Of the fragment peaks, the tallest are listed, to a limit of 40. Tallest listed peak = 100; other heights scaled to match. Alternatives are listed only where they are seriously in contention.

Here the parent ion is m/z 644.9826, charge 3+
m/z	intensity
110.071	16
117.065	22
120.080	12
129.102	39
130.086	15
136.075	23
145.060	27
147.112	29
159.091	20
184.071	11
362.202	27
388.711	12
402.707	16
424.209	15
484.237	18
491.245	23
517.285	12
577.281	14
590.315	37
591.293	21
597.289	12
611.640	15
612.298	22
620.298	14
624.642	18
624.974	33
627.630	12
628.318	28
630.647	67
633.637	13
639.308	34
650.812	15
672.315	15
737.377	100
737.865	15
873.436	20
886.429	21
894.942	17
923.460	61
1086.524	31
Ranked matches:
1) GSGSK[Carbamyl]HLHYWFVESQK [fair, 80%]
2) none of these [speculative, 20%]
Neutral mass: 1931.926 Da
Peak annotations: 110.071 imm. H, 117.065 a2, 120.080 imm. F, 129.102 y1-H2O, 130.086 y1-NH3, 136.075 imm. Y, 145.060 b2, 147.112 y1, 159.091 imm. W, 184.071 b3-H2O, 362.202 y3, 424.209 b8++, 491.245 y4, 590.315 y5, 612.298 y9++, 639.308 parent-NH3+++, 672.315 b11++, 737.377 y6, 886.429 y14-NH3++, 894.942 y14++, 923.460 y7, 1086.524 y8

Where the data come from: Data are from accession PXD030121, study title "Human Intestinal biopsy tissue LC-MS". This one is from Homo sapiens. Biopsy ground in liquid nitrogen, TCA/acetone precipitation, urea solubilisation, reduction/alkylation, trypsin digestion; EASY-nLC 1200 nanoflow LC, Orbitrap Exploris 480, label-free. Recorded for this sample: material: colon biopsy tissue; clinical group: severe ulcerative colitis; treatment: none (no infliximab history). Enzyme: trypsin. MS2 spectra: HCD, acquired on Orbitrap Exploris 480.